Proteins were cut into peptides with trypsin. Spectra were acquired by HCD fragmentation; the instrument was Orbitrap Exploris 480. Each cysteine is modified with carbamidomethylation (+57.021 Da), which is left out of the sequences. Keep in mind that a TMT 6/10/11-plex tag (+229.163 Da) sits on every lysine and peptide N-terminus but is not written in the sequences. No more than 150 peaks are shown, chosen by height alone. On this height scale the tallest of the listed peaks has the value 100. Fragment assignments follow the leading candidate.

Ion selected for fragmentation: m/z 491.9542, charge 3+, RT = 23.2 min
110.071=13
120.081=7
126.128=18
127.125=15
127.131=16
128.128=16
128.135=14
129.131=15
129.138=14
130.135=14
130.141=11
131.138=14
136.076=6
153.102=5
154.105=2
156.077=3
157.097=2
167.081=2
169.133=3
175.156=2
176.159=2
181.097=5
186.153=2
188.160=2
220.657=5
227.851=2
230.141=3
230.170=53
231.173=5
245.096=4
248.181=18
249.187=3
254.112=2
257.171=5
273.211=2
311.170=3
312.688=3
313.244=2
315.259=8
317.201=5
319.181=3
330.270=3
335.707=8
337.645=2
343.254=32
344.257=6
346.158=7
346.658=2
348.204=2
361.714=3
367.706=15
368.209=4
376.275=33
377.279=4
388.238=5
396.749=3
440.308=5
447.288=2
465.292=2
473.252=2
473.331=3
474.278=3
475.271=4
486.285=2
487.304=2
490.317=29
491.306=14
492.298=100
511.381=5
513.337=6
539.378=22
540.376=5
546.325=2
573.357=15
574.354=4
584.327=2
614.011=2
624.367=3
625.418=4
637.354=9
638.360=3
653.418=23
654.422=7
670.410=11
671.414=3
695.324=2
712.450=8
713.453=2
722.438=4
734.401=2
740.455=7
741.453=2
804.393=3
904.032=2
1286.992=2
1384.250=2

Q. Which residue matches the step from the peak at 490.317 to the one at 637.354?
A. A difference of 147.037 is observed; it matches methionine (M) with oxidation, residue mass 147.035.

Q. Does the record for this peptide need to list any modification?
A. Yes. To report: oxidation on M7.

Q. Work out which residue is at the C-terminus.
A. Lysine [K].

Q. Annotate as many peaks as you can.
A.
m/z 376.275: y1 +K
m/z 490.317: y2 +N
m/z 637.354: y3 +M[Oxidation]
m/z 319.181: y3++
m/z 734.401: y4 +P
m/z 367.706: y4++
m/z 343.254: b1 +L
m/z 440.308: b2 +P
m/z 539.378: b3 +V
m/z 653.418: b4 +N
m/z 740.455: b5 +S
m/z 573.357: y3-CH4SO
m/z 670.410: y4-CH4SO
m/z 335.707: y4-CH4SO++
m/z 722.438: b5-H2O
m/z 315.259: a1
m/z 511.381: a3
m/z 712.450: a5
m/z 486.285: p-NH3+++
m/z 245.096: int(PM[Oxidation])
m/z 311.170: int(PVN)
m/z 230.170: intact tag
m/z 126.128: reporter ion
m/z 127.125: reporter ion
m/z 127.131: reporter ion
m/z 128.128: reporter ion
m/z 128.135: reporter ion
m/z 129.131: reporter ion
m/z 129.138: reporter ion
m/z 130.135: reporter ion
m/z 130.141: reporter ion
m/z 131.138: reporter ion
m/z 231.173: intact tag isotope
m/z 344.257: b1 isotope
m/z 368.209: y4++ isotope
m/z 377.279: y1 isotope
m/z 540.376: b3 isotope
m/z 638.360: y3 isotope
m/z 654.422: b4 isotope
m/z 671.414: y4-CH4SO isotope
m/z 713.453: a5 isotope
m/z 741.453: b5 isotope

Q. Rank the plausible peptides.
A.
1) LPVNSPM[Oxidation]NK, probability 0.99

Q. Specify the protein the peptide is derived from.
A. Chromogranin-A (CHGA, P10645), residues 19 to 27.

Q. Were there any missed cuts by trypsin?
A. None were missed.